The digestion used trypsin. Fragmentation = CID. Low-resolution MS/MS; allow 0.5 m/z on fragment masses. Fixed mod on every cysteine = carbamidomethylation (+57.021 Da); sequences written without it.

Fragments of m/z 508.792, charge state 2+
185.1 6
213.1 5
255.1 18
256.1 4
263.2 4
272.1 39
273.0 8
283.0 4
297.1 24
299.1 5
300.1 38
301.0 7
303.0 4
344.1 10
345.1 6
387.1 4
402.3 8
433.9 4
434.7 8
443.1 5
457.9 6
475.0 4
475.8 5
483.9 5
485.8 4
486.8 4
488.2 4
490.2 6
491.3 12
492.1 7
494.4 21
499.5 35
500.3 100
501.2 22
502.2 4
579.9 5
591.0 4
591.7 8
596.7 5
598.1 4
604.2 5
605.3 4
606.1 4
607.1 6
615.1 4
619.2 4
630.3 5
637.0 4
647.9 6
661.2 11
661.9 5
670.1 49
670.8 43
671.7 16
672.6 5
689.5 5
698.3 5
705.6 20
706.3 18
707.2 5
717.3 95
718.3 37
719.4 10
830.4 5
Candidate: WLSLDVGVK
Match confidence: good
Modified residues: none | Elemental formula: C48H77N11O13 | Calculated monoisotopic mass: 1015.5702 Da | Residues the ladder does not order: L4-D5, G7-K9
Peaks accounted for: a2 272.1; b2 300.1; y3 303.0; b3 387.1; y4 402.3; parent-H2O^2+ 499.5; y6 630.3; y7 717.3; y7 iso1 718.3; y8 830.4